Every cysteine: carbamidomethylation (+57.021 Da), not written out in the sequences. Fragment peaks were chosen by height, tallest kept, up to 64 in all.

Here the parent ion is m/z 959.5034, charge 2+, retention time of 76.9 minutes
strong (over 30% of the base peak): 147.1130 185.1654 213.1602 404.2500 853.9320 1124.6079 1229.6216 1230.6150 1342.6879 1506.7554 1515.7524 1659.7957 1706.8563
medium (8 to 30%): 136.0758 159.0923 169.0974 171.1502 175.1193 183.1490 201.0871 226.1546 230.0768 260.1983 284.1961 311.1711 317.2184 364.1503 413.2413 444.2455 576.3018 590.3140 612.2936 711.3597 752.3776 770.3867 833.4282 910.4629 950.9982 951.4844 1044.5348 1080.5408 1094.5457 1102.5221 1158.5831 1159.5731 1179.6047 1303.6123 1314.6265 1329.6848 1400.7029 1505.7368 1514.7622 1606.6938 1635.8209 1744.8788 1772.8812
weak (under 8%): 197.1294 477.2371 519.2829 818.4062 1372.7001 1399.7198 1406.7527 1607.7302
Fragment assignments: none made
ID: no confident match
Neutral mass: 1916.992 Da

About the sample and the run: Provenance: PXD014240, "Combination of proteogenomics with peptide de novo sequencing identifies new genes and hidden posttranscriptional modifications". Source organism: Sordaria macrospora. Sample details: strain: R19027 (wild type); genotype: wild type; genome: PRJNA391581; material: mycelium; time: 7 days; medium: BMM liquid medium; method: trypsin digestion, pH 8. Digestion protease: trypsin.